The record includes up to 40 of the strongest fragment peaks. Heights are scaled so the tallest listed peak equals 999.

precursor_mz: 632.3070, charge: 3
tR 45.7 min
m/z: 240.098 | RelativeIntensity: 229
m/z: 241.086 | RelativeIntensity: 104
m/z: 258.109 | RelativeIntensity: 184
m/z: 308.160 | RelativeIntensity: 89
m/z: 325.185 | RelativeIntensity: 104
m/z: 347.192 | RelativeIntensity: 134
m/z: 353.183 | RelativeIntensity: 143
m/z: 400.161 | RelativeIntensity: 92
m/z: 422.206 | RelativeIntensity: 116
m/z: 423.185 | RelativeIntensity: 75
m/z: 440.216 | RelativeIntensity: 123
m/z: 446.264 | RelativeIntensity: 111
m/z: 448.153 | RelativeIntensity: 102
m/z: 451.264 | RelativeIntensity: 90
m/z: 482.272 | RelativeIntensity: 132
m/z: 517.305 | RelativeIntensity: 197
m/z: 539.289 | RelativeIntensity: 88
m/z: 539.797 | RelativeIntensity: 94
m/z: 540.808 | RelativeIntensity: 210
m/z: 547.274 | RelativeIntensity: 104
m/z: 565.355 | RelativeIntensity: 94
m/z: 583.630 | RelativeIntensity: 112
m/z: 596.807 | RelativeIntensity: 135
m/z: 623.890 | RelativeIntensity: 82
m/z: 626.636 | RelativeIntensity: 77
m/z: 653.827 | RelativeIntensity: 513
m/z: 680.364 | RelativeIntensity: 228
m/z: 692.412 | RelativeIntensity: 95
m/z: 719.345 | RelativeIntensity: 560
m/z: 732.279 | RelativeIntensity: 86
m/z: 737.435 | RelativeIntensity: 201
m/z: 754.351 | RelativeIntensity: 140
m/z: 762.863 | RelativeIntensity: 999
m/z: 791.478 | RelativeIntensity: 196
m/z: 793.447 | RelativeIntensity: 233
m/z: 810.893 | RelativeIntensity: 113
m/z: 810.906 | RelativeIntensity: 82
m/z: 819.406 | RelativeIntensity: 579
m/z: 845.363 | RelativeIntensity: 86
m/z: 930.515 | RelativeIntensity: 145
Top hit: EQLSMNDFHLYAVEAK
Confidence in the match: 99%
Next best: nothing close
Molecular formula: C84H127N21O27S; Theoretical neutral mass: 1893.8931 Da; Matched intensity: 72%; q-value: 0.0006; Measured neutral mass: 1893.899 Da
Assignments: 240.098 -> b2-H2O | 241.086 -> b2-NH3 | 258.109 -> b2 | 347.192 -> y3 | 353.183 -> b3-H2O | 400.161 -> int DFH | 440.216 -> b4-H2O | 446.264 -> y4 | 448.153 -> int SMND | 517.305 -> y5 | 539.289 -> y9 2+ | 596.807 -> y10 2+ | 626.636 -> precursor-NH3 3+ | 653.827 -> y11 2+ | 680.364 -> y6 | 719.345 -> y12 2+ | 754.351 -> y13-NH3 2+ | 762.863 -> y13 2+ | 793.447 -> y7 | 810.893 -> y14-NH3 2+ | 819.406 -> y14 2+ | 930.515 -> y8

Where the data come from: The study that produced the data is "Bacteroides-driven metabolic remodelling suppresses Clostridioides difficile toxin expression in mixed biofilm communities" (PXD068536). Sample from Phocaeicola dorei CL02T00C15. The study asks how Bacteroides species change Clostridioides difficile toxin expression in mixed biofilms. Proteomics compares Phocaeicola (Bacteroides) dorei biofilms grown alone with biofilms co-cultured with C. difficile, three biological replicates each. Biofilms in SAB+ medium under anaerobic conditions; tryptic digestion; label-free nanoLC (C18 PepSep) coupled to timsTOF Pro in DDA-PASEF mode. Conditions of this sample: strain: CL02T00C15; medium: SAB+ broth. The protease used was trypsin. The data come from timsTOF Pro.